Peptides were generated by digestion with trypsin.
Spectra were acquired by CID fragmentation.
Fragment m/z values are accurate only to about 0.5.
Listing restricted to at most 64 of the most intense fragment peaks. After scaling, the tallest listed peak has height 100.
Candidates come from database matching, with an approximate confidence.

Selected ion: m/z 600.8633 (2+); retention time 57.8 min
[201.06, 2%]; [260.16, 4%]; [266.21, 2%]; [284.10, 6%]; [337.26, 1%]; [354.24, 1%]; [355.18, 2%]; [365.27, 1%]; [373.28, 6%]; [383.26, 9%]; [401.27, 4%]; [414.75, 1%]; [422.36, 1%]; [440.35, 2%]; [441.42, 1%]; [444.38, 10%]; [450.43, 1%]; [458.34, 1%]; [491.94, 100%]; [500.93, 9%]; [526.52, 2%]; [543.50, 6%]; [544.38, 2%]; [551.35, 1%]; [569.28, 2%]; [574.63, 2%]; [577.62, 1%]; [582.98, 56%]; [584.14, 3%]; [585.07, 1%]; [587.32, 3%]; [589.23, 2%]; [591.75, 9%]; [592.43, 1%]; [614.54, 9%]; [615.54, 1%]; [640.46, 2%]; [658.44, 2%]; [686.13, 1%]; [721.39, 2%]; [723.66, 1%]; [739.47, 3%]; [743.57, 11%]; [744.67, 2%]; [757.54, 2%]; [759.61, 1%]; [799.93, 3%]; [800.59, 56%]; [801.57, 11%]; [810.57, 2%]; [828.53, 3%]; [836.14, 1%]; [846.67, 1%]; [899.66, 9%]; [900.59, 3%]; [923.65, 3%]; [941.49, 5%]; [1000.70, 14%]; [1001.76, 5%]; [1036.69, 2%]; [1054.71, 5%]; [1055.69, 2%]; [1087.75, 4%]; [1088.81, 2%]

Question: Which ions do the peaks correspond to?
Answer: y2 at 260.16, y4 at 444.38, y5 at 543.50, y6 at 614.54, y7 at 743.57, y8 at 800.59, y9 at 899.66, y10 at 1000.70, y10^2 at 500.93, y11 at 1087.75, b2 at 201.06, b4 at 401.27, b6 at 587.32, b7 at 658.44, b8 at 757.54, b9 at 828.53, b10 at 941.49, b11 at 1054.71, y5-17 at 526.52, y10-18^2 at 491.94, b4-18 at 383.26, b8-18 at 739.47, b10-18 at 923.65, prec-18^2 at 591.75, y5+i at 544.38, y6+i at 615.54, y7+i at 744.67, y8+i at 801.57, y9+i at 900.59, y10+i at 1001.76, b11+i at 1055.69, y11+i at 1088.81

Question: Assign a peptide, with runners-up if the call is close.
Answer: ISTVGEAVALIK
Assignment confidence: 99%
Other contenders: nothing close

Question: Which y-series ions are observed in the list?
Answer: y2, y4, y5, y6, y7, y8, y9, y10 and y11.